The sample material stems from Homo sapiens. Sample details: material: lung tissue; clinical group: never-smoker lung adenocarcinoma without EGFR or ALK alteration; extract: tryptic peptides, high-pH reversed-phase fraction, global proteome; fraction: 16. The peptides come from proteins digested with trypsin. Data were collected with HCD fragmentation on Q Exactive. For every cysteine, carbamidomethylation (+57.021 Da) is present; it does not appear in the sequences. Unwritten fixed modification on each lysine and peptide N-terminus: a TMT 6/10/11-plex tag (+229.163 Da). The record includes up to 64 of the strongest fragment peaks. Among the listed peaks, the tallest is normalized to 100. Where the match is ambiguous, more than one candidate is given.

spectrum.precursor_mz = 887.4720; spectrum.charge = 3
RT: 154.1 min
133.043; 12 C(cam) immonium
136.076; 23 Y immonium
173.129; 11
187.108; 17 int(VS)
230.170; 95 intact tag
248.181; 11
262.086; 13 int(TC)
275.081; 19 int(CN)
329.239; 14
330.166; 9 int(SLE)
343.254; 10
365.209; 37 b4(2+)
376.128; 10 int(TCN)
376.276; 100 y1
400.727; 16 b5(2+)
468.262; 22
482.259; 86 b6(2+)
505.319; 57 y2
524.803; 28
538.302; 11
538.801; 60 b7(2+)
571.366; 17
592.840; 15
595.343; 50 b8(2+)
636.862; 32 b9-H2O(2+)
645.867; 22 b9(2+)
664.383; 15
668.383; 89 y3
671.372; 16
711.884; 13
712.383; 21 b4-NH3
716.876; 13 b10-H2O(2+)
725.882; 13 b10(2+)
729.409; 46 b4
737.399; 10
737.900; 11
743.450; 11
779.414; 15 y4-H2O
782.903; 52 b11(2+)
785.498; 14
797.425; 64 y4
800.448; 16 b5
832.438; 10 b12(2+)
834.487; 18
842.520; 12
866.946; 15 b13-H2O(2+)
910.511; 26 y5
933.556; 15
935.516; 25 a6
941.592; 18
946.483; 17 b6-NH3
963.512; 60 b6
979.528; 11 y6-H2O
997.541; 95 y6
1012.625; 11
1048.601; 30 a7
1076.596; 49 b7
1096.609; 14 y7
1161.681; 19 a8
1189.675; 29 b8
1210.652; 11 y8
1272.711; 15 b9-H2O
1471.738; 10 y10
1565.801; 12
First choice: RVEDAYILTCNVSLEYEK 0.99
Chemical formula: C112[13C]8H192N26[15N]2O37S; Calculated monoisotopic mass: 2659.3933 Da; Mass error: +0.3 ppm; Bonds covered: 14 of 17; From protein: T-complex protein 1 subunit zeta (CCT6A, P40227); Precursor neutral mass: 2659.394 Da